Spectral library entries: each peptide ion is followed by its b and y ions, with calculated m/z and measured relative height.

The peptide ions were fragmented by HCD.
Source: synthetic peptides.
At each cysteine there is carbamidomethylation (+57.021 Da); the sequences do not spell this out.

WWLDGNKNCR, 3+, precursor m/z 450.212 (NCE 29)
[168.0784, 1] y2(2+) / [175.1190, 12] y1 / [289.1474, 7] y4(2+) / [335.1496, 21] y2 / [346.1689, 10] y5(2+) / [373.1659, 8] b2 /
[374.6796, 74] y6(2+) / [432.1931, 61] y7(2+) / [449.1925, 61] y3 / [488.7351, 100] y8(2+) / [577.2875, 29] y4 / [581.7747, 60] y9(2+) /
[601.2769, 6] b4 / [691.3304, 8] y5 / [748.3519, 38] y6 / [863.3788, 59] y7 / [976.4629, 12] y8

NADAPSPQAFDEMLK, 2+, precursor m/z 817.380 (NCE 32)
[147.1128, 13] y1 / [186.0873, 96] b2 / [260.1969, 12] y2 / [301.1143, 59] b3 / [372.1514, 25] b4 / [520.2800, 11] y4 /
[539.7655, 47] y9(2+) / [583.2816, 8] y10(2+) / [631.8079, 15] y11(2+) / [635.3069, 14] y5 / [667.3265, 8] y12(2+) / [782.3753, 14] y6 /
[853.4124, 28] y7 / [981.4710, 7] y8 / [1078.5238, 69] y9 / [1165.5558, 21] y10 / [1262.6085, 100] y11 / [1333.6456, 13] y12 /
[1448.6726, 4] y13

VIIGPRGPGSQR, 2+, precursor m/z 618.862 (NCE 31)
[175.1190, 63] y1 / [213.1598, 100] b2 / [303.1775, 8] y2 / [326.2438, 12] b3 / [383.2653, 7] b4 / [390.2096, 3] y3 /
[427.7332, 7] y8(2+) / [456.2439, 12] y9(2+) / [512.7859, 19] y10(2+) / [544.2838, 12] y5 / [601.3052, 51] y6 / [636.4191, 18] b6 /
[693.4406, 10] b7 / [911.4806, 6] y9 / [934.5469, 12] b10 / [1062.6055, 37] b11

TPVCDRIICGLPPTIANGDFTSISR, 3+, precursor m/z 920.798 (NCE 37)
[175.1190, 78] y1 / [199.1077, 50] b2 / [298.1761, 14] b3 / [462.2671, 16] y4 / [710.3832, 81] y6 / [729.3348, 27] b6 /
[738.3781, 100] y14(2+) / [825.4101, 23] y7 / [842.4189, 19] b7 / [882.4316, 76] y8 / [955.5030, 17] b8 / [996.4745, 34] y9 /
[1067.5116, 84] y10 / [1172.5551, 61] b10 / [1180.5957, 34] y11 / [1281.6433, 33] y12 / [1281.6438, 33] y23(2+) / [1285.6392, 66] b11 /
[1378.6962, 50] y13 / [1475.7489, 40] y14

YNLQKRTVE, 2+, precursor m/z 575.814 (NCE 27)
[148.0604, 11] y1 / [247.1288, 6] y2 / [278.1135, 62] b2 / [348.1765, 3] y3 / [391.1976, 15] b3 / [402.2298, 3] b6(2+) /
[437.2613, 34] y7(2+) / [452.7536, 7] b7(2+) / [494.2827, 53] y8(2+) / [502.2878, 100] b8(2+) / [504.2776, 23] y4 / [519.2562, 9] b4 /
[632.3726, 36] y5 / [760.4312, 45] y6 / [803.4523, 4] b6 / [873.5153, 46] y7 / [904.4999, 2] b7 / [987.5582, 8] y8 /
[1003.5684, 2] b8

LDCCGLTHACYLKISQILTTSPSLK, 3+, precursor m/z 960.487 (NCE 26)
[147.1128, 42] y1 / [347.2289, 28] y3 / [444.2816, 61] y4 / [531.3137, 25] y5 / [632.3614, 37] y6 / [708.4271, 33] y13(2+) /
[733.4091, 46] y7 / [796.8546, 27] b13(2+) / [846.4931, 100] y8 / [846.5007, 100] y15(2+) / [853.3966, 70] b14(2+) / [957.3917, 29] b8 /
[959.5771, 48] y9 / [1017.4839, 46] b17(2+) / [1028.4288, 23] b9 / [1074.0260, 38] b18(2+) / [1166.1406, 26] y21(2+) / [1174.6677, 95] y11 /
[1287.7518, 40] y12 / [1464.6068, 52] b12

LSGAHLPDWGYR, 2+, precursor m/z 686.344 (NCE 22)
[175.1190, 5] y1 / [258.1448, 3] b3 / [329.1819, 5] b4 / [395.2037, 2] y3 / [466.2408, 26] b5 / [522.2565, 27] y8(2+) /
[557.7751, 4] y9(2+) / [579.3250, 74] b6 / [581.2831, 57] y4 / [586.2858, 30] y10(2+) / [629.8018, 18] y11(2+) / [791.4046, 44] b8 /
[793.3628, 100] y6 / [906.4468, 22] y7 / [1043.5057, 12] y8 / [1197.5687, 3] b11

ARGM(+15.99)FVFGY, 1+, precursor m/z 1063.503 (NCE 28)
[228.1455, 100] b2 / [285.1670, 16] b3 / [386.1711, 19] y3 / [432.2024, 19] b4 / [632.3079, 17] y5 / [678.3392, 16] b6

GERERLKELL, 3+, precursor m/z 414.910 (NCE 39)
[132.1019, 51] y1 / [187.0713, 10] b2 / [245.1860, 3] y2 / [314.6617, 45] b5(2+) / [343.1725, 10] b3 / [435.2512, 100] b7(2+) /
[472.2150, 9] b4 / [499.7725, 63] b8(2+) / [556.3146, 6] b9(2+) / [628.3162, 3] b5 / [741.4002, 18] b6